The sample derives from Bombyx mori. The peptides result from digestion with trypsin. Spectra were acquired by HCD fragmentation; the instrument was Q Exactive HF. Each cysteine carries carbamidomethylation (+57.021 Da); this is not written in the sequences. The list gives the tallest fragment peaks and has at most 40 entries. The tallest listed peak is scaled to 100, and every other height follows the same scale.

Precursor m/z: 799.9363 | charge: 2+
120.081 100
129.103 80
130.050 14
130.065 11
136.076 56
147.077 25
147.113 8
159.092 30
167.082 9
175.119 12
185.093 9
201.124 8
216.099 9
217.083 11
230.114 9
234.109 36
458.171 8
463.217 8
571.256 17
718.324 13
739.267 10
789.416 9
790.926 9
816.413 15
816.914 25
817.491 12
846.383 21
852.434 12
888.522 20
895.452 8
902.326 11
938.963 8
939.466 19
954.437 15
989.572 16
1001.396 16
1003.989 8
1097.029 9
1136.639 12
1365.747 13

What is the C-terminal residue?
Q (glutamine).

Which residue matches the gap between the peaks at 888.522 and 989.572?
A gap of 101.050 fits threonine (T), residue mass 101.048.

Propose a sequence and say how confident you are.
KIVTDFLATFTQSQ, 0.99

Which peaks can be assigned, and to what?
immonium F at 120.081; y1-17 at 130.050; y1 at 147.077; y2-18 at 216.099; y2-17 at 217.083; y2 at 234.109; y4 at 463.217; prec-18^2 at 790.926; b7 at 817.491; b8 at 888.522; y8 at 895.452; b9 at 989.572; b10 at 1136.639; b12 at 1365.747

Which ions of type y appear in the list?
y1, y2, y4 and y8.

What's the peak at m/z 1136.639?
m/z 1136.639 represents b10, namely the first 10 residues (KIVTDFLATF), charge 1+.